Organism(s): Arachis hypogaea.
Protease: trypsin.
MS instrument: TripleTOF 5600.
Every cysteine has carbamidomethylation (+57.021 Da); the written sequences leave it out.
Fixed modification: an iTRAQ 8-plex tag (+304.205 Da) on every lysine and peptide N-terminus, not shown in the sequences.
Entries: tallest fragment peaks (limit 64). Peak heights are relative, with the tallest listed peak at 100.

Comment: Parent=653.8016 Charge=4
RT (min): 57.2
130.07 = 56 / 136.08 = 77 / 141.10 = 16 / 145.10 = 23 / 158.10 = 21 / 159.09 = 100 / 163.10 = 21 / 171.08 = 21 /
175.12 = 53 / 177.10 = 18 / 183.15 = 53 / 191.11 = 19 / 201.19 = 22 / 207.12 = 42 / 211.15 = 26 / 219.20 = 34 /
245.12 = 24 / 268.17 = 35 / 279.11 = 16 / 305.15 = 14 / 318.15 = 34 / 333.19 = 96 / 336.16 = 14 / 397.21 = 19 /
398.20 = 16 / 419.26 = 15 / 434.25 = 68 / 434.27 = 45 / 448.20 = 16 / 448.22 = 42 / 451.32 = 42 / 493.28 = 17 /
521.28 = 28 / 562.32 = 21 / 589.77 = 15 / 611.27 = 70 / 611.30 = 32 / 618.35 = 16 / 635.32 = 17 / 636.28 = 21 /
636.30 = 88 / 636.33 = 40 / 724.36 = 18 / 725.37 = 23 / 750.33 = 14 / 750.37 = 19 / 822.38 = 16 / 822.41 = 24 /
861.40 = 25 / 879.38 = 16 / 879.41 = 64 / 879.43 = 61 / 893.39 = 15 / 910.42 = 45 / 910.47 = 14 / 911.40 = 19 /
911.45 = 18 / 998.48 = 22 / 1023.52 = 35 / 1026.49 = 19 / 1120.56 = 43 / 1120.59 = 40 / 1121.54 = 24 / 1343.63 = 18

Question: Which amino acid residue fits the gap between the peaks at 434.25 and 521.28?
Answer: The residue matching the gap of 87.03 is serine (S), residue mass 87.03.

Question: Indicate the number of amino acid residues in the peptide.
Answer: 20 residues in total.

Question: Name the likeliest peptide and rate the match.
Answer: ESDWGFTSFMPLGELYDASR
Conf.: 99%

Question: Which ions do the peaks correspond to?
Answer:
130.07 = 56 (unknown) / 136.08 = 77 (imm Y) / 141.10 = 16 (unknown) / 145.10 = 23 (unknown) / 158.10 = 21 (unknown) / 159.09 = 100 (imm W) / 163.10 = 21 (unknown) / 171.08 = 21 (unknown) /
175.12 = 53 (y1) / 177.10 = 18 (unknown) / 183.15 = 53 (unknown) / 191.11 = 19 (unknown) / 201.19 = 22 (unknown) / 207.12 = 42 (unknown) / 211.15 = 26 (unknown) / 219.20 = 34 (unknown) /
245.12 = 24 (y2-NH3) / 268.17 = 35 (internal PLG) / 279.11 = 16 (unknown) / 305.15 = 14 (unknown) / 318.15 = 34 (unknown) / 333.19 = 96 (y3) / 336.16 = 14 (unknown) / 397.21 = 19 (internal PLGE) /
398.20 = 16 (unknown) / 419.26 = 15 (unknown) / 434.25 = 68 (b1) / 434.27 = 45 (unknown) / 448.20 = 16 (unknown) / 448.22 = 42 (y4) / 451.32 = 42 (unknown) / 493.28 = 17 (a2) /
521.28 = 28 (b2) / 562.32 = 21 (unknown) / 589.77 = 15 (unknown) / 611.27 = 70 (y5) / 611.30 = 32 (unknown) / 618.35 = 16 (unknown) / 635.32 = 17 (unknown) / 636.28 = 21 (unknown) /
636.30 = 88 (b3) / 636.33 = 40 (unknown) / 724.36 = 18 (y6) / 725.37 = 23 (unknown) / 750.33 = 14 (unknown) / 750.37 = 19 (unknown) / 822.38 = 16 (unknown) / 822.41 = 24 (unknown) /
861.40 = 25 (b5-H2O) / 879.38 = 16 (unknown) / 879.41 = 64 (b5) / 879.43 = 61 (unknown) / 893.39 = 15 (y8-NH3) / 910.42 = 45 (y8) / 910.47 = 14 (unknown) / 911.40 = 19 (unknown) /
911.45 = 18 (unknown) / 998.48 = 22 (unknown) / 1023.52 = 35 (y9) / 1026.49 = 19 (b6) / 1120.56 = 43 (y10) / 1120.59 = 40 (unknown) / 1121.54 = 24 (unknown) / 1343.63 = 18 (b9-H2O)

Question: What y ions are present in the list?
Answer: y1, y3, y4, y5, y6, y8, y9 and y10.